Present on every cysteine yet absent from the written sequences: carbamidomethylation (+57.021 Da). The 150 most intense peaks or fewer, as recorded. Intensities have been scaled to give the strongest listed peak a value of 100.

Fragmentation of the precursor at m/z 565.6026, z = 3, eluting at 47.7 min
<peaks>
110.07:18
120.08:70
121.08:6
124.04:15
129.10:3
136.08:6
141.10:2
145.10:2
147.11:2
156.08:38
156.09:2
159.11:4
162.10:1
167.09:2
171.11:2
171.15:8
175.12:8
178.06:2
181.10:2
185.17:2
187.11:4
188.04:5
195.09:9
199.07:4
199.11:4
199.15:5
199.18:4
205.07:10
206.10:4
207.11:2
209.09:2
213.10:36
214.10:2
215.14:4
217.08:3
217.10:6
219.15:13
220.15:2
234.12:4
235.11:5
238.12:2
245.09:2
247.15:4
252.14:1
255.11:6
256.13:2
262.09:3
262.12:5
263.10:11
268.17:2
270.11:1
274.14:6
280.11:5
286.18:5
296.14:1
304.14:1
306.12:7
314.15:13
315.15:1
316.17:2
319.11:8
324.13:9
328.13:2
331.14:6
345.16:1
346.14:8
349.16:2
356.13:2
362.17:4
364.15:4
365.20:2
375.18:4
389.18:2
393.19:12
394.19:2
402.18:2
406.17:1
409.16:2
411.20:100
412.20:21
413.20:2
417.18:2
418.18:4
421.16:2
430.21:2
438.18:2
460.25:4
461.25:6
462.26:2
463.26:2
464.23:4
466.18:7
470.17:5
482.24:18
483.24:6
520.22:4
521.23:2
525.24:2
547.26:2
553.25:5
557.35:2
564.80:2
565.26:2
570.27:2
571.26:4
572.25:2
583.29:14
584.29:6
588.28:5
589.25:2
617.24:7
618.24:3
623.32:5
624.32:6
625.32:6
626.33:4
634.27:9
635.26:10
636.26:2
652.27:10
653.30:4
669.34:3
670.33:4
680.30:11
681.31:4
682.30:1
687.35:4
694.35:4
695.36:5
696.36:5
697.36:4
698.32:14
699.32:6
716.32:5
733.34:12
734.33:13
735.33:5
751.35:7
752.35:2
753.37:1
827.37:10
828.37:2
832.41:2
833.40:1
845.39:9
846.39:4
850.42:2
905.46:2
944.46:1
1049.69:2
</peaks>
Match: GM[+15.9949]NFSVVVFDTAPTGH - 99%
Mods: oxidation on M2 | Elemental formula: C75H111N19O24S | Monoisotopic mass: 1693.7770 Da | Error: +5.3 ppm | Explained intensity: 71% | From protein: ATPase GET3 (GET3, O43681) | Organism: Homo sapiens | Precursor neutral mass: 1693.786 Da | Residues whose order the peaks leave open: G1-M2, S5-V6
Peak annotations:
* 411.20 = y4
* 120.08 = imm F
* 156.08 = y1
* 213.10 = y2
* 412.20 = y4 isotope
* 482.24 = y5
* 110.07 = imm H
* 583.29 = y6
* 698.32 = y7
* 219.15 = internal VF-CO
* 314.15 = y3
* 733.34 = b7-H2O
* 393.19 = y4-H2O
* 263.10 = internal FD
* 680.30 = y7-H2O
* 827.37 = y8-H2O
* 652.27 = b6
* 635.26 = b6-NH3
* 205.07 = b2
* 195.09 = y2-H2O
* 634.27 = b6-H2O
* 845.39 = y8
* 171.15 = internal VV-CO
* 346.14 = internal FDT-H2O
* 319.11 = b3
* 466.18 = b4
* 751.35 = b7
* 121.08 = imm F isotope
* 483.24 = y5 isotope
* 217.10 = internal FS-H2O
* 699.32 = y7 isotope
* 255.11 = b3-CH4SO
* 584.29 = y6 isotope
* 235.11 = internal FS
* 588.28 = b6-CH4SO
* 262.12 = internal NF
* 286.18 = internal SVV
* 199.15 = internal VV
* 199.07 = internal DT-H2O
* 234.12 = internal NF-CO
* 681.31 = y7-H2O isotope
* 846.39 = y8 isotope
* 187.11 = internal SV
* 247.15 = internal VF
* 159.11 = internal SV-CO
* 687.35 = b7-CH4SO
* 464.23 = y5-H2O
* 362.17 = internal VFD
* 364.15 = internal FDT
* 199.11 = internal PT
* 206.10 = y4 2+
* 262.09 = internal M[+15.9949]N
* 217.08 = internal DT
* 409.16 = internal M[+15.9949]NF
* 832.41 = b8-H2O
* 238.12 = internal PTG-H2O
* 207.11 = internal FS-CO
* 752.35 = b7 isotope
* 171.11 = internal PT-CO
* 256.13 = internal PTG
* 438.18 = a4
* 268.17 = internal SVV-H2O
* 181.10 = internal PT-H2O
* 636.26 = b6-NH3 isotope
* 394.19 = y4-H2O isotope
* 402.18 = b4-CH4SO
* 413.20 = y4 2nd isotope
* 214.10 = y2 isotope
* 850.42 = b8
* 220.15 = internal VF-CO isotope
* 296.14 = y3-H2O
* 833.40 = b8-H2O isotope
* 315.15 = y3 isotope
* 944.46 = y9

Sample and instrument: Material from Homo sapiens was analysed. Acquired with HCD fragmentation.